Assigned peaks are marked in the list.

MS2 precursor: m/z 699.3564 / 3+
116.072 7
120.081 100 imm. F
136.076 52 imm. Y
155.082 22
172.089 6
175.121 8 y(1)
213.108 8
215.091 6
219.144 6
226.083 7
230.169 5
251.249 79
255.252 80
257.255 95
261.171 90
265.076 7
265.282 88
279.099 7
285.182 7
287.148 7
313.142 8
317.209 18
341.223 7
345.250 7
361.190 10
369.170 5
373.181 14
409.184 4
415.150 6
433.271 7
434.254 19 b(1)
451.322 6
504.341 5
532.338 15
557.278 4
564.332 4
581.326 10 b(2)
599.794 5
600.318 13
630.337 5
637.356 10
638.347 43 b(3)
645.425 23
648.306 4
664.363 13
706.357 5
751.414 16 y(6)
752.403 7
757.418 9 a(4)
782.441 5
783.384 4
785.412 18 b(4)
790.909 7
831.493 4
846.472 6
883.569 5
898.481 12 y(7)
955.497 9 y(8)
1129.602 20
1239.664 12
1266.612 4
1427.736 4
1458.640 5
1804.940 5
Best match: [+304.2071]-EFGFQNNGFSVYINR, 99%
Mods: a TMTpro tag on the N-terminus
Elemental formula: C90[13C]7H139N23[15N]2O27
Monoisotopic mass: 2095.0448 Da
Precursor mass error: +1.2 ppm
Explained intensity: 27%
Observed mass: 2095.047 Da

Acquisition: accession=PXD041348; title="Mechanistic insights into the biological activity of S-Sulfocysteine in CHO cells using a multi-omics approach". The material is from Cricetulus griseus. Conditions of this sample: run type: fraction series; strain: CHO-K1 GS; material: cells; extract: tryptic peptides, high pH reversed-phase fraction; fraction: fraction 3. Protease: trypsin. Instrument of acquisition: timsTOF Pro.